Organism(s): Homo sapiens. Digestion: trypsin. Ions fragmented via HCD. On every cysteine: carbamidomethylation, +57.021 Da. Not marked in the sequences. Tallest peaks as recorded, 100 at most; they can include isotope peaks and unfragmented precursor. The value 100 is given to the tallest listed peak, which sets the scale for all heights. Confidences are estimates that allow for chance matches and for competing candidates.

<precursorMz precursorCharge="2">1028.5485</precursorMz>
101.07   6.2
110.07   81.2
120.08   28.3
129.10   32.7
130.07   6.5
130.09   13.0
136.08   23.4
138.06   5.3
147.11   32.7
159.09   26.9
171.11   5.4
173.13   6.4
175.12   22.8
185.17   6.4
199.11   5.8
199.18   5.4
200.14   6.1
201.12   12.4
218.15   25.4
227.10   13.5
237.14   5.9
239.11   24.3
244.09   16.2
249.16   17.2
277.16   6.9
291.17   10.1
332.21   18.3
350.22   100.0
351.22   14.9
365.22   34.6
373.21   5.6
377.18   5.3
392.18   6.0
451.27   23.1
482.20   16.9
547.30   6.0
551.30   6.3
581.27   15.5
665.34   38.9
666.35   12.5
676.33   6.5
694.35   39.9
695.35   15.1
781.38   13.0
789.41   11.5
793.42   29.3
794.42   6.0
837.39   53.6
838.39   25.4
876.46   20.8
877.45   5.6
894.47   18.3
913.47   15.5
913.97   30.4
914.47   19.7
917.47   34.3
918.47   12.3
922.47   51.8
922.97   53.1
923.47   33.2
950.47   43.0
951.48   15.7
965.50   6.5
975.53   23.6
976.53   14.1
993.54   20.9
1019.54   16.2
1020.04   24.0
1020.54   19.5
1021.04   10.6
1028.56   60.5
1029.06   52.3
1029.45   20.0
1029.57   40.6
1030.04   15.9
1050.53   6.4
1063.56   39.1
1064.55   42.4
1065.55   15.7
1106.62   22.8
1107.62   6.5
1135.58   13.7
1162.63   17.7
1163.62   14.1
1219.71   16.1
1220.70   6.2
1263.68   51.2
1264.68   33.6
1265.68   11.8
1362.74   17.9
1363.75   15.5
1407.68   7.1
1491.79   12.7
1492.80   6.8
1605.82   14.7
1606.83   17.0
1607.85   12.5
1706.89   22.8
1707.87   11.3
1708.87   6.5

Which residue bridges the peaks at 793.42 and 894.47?
The gap comes to 101.05. The residue that fits is threonine (T), residue mass 101.05.

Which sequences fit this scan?
LVHTNEVTVLLGDNWFAK - 99%

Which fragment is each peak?
* 110.07 = imm H
* 120.08 = imm F
* 129.10 = y1-H2O
* 130.09 = y1-NH3
* 147.11 = y1
* 159.09 = imm W
* 171.11 = int. LG
* 185.17 = a2
* 200.14 = y2-H2O
* 201.12 = y2-NH3
* 218.15 = y2
* 237.14 = int. VH
* 239.11 = int. HT
* 244.09 = int. NE
* 332.21 = b3-H2O
* 350.22 = b3
* 351.22 = b3+i
* 365.22 = y3
* 451.27 = b4
* 482.20 = int. HTNE
* 547.30 = b5-H2O
* 551.30 = y4
* 665.34 = y5
* 666.35 = y5+i
* 694.35 = b6
* 695.35 = b6+i
* 793.42 = b7
* 794.42 = b7+i
* 837.39 = y7
* 838.39 = y7+i
* 876.46 = b8-H2O
* 877.45 = b8-H2O+i
* 894.47 = b8
* 913.47 = y16-H2O²⁺
* 913.97 = y16-H2O²⁺+i
* 914.47 = y16-H2O²⁺+2i
* 922.47 = y16²⁺
* 922.97 = y16²⁺+i
* 923.47 = y16²⁺+2i
* 950.47 = y8
* 951.48 = y8+i
* 975.53 = b9-H2O
* 976.53 = b9-H2O+i
* 993.54 = b9
* 1019.54 = parent-H2O²⁺
* 1020.04 = parent-NH3²⁺
* 1020.54 = parent-NH3²⁺+i
* 1021.04 = parent-NH3²⁺+2i
* 1063.56 = y9
* 1106.62 = b10
* 1107.62 = b10+i
* 1162.63 = y10
* 1219.71 = b11
* 1220.70 = b11+i
* 1263.68 = y11
* 1264.68 = y11+i
* 1265.68 = y11+2i
* 1362.74 = y12
* 1363.75 = y12+i
* 1491.79 = y13
* 1492.80 = y13+i
* 1605.82 = y14
* 1606.83 = y14+i
* 1706.89 = y15

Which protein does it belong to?
Unconventional prefoldin RPB5 interactor 1 (URI1, O94763), residues 90 to 107.

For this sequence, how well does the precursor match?
Since the calculated m/z is 1028.5467, the error works out to +1.7 ppm.

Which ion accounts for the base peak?
m/z: 350.22 | Ion: b3 | Description: the first 3 residues (LVH), charge 1+